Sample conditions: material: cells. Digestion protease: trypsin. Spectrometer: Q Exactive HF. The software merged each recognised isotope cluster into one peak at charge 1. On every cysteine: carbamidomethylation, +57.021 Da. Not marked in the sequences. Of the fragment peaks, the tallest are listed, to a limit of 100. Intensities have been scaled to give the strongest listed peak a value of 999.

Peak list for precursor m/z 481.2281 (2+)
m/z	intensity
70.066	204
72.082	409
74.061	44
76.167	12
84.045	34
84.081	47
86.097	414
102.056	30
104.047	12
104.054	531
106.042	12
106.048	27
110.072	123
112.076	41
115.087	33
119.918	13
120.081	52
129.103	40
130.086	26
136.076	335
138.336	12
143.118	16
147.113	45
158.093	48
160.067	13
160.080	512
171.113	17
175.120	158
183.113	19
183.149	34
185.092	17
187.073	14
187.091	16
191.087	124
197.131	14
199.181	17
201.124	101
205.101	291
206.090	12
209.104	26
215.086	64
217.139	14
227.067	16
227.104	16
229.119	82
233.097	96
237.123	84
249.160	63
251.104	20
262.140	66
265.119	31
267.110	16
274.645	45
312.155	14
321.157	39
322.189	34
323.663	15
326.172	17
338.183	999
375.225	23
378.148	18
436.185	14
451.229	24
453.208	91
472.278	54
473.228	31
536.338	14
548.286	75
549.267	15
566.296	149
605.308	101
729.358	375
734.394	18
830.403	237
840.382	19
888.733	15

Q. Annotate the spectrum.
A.
175.120: y1
338.183: y2
453.208: y3
566.296: y4
729.358: y5
830.403: y6
233.097: b2
158.093: y1-17
321.157: y2-17
436.185: y3-17
548.286: y4-18
549.267: y4-17
274.645: y4-18(2+)
215.086: b2-18
378.148: b3-18
205.101: a2
201.124: int. ID-28
229.119: int. ID
237.123: int. TY-28
265.119: int. TY
74.061: imm. T
86.097: imm. L/I
104.054: imm. M
136.076: imm. Y

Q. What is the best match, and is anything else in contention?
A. MTYIDYR (99%)